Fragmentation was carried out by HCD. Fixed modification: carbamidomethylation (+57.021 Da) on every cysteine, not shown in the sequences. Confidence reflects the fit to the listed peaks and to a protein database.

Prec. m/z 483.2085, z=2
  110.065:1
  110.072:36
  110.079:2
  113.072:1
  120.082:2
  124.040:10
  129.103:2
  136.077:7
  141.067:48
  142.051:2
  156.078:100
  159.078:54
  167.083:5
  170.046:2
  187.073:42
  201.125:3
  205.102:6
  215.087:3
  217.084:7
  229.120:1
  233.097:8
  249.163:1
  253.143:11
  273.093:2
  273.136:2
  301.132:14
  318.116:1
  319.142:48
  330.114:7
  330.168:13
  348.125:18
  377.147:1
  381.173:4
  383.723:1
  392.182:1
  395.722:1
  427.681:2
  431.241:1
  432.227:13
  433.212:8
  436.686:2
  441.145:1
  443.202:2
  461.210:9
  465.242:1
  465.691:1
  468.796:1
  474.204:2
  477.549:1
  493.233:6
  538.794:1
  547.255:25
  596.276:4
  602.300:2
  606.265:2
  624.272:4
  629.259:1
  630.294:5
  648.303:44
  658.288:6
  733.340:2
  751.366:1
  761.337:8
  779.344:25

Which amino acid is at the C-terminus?
Residue: histidine (H).

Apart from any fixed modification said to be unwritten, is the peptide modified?
Reportable modification: yes; deamidation on Q2.

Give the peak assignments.
156.078 [y1], 319.142 [y2], 432.227 [y3], 547.255 [y4], 648.303 [y5], 779.344 [y6], 187.073 [b2], 318.116 [b3], 301.132 [y2-H2O], 630.294 [y5-H2O], 761.337 [y6-H2O], 381.173 [y6-H2O 2+], 170.046 [b2-NH3], 629.259 [b6-H2O], 159.078 [a2], 474.204 [prec-H2O 2+], 201.125 [internal DL-CO], 205.102 [internal MT-CO], 215.087 [internal MT-H2O], 217.084 [internal TD], 229.120 [internal DL], 233.097 [internal MT], 330.114 [internal MTD-H2O], 330.168 [internal TDL], 348.125 [internal MTD], 392.182 [internal DLY], 461.210 [internal MTDL], 493.233 [internal TDLY], 110.072 [imm H], 136.077 [imm Y]

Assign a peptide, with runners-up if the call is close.
GQ(+0.98)MTDLYH - firm

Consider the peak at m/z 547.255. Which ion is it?
The ion y4 gives the peak at m/z 547.255; it corresponds to the last 4 residues (DLYH), charge 1+.